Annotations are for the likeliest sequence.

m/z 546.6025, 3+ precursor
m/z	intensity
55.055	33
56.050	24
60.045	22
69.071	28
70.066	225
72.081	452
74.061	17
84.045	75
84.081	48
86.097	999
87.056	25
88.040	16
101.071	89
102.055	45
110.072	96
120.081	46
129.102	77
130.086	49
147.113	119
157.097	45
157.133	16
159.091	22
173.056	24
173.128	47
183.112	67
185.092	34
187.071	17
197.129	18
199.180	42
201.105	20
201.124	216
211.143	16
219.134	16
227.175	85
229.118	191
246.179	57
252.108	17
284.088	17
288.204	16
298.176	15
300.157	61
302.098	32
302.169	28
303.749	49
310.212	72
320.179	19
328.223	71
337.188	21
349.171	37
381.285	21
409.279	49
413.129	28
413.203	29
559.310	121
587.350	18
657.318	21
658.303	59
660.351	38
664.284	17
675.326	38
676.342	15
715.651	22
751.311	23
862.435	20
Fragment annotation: immonium L/I = 86.097 | immonium V = 72.081 | immonium P = 70.066 | internal EV-28 = 201.124 | internal EV = 229.118 | y1 = 147.113 | immonium H = 110.072 | immonium Q = 101.071 | y1-18 = 129.102 | immonium E-18 = 84.045 | y6-17 = 658.303 | y2 = 246.179 | y1-17 = 130.086 | immonium K-17 = 84.081 | a2 = 157.097 | immonium E = 102.055 | y6 = 675.326 | b2 = 185.092 | internal GDE = 302.098 | immonium N = 87.056 | internal GD = 173.056 | b6 = 751.311 | a1 = 60.045 | immonium W = 159.091 | y6-18 = 657.318 | y1^2+ = 74.061 | internal GDE-18 = 284.088 | internal HN = 252.108 | internal PWHNE = 664.284 | immonium D = 88.040
Top hit: SPWHNELVQGDEVK, fairly confident, 90%
Elemental formula: C72H108N20O24
Precursor mass error: +0.7 ppm
Intensity explained: 72%
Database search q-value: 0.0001
Protein: Glucose-6-phosphate isomerase (pgi, A0ABM9N0D9)
Residues: 97-110
Protein's organism: Fructobacillus tropaeoli
Precursor neutral mass: 1636.786 Da

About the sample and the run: This sample is of Fructobacillus tropaeoli origin. Conditions of this sample: strain: CRL 2034; material: cell-free extract; medium: MRSf; time: 24 h growth; extract: size-exclusion chromatography selenium peak fraction, trypsin digest. Protease used: trypsin. Acquisition: HCD on Q Exactive HF.